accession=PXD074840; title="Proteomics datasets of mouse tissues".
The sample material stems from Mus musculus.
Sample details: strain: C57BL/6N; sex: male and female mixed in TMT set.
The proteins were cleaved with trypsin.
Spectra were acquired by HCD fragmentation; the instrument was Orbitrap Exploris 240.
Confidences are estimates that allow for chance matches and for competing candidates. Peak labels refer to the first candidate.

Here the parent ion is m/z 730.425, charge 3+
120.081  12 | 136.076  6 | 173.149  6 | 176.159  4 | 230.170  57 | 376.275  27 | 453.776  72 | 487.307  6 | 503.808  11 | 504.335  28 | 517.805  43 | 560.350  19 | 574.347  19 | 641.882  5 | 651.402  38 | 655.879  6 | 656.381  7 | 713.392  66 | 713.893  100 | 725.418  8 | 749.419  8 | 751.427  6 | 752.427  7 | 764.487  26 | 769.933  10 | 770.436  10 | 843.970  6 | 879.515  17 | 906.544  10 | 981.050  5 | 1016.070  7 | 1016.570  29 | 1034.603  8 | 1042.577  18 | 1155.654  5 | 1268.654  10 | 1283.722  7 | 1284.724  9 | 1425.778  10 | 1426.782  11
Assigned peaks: 376.275 y1, 504.335 y2, 651.402 y3, 764.487 y4, 879.515 y5, 1042.577 y6, 1155.654 y7, 1283.722 y8, 906.544 b4, 453.776 b4^2, 1034.603 b5, 517.805 b5^2, 574.347 b6^2, 655.879 b7^2, 1425.778 b8, 713.392 b8^2, 769.933 b9^2, 487.307 y2-17, 120.081 Imm-F, 136.076 Imm-Y, 230.170 intact tag, 656.381 b7^2+i, 713.893 b8^2+i, 770.436 b9^2+i, 1284.724 y8+i, 1426.782 b8+i
Candidates: {"(tmt)-GFK(tmt)DQIYDIFQK(tmt)": 0.99}
Mods: a TMT 6/10/11-plex tag on the N-terminus, a TMT 6/10/11-plex tag on K3 and a TMT 6/10/11-plex tag on K12 | Chemical formula: C95[13C]12H164N19[15N]3O26 | Share of listed intensity explained: 83% | Cleavages seen: 8 of 11 | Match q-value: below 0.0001 | Stretches of unproven order: G1-D4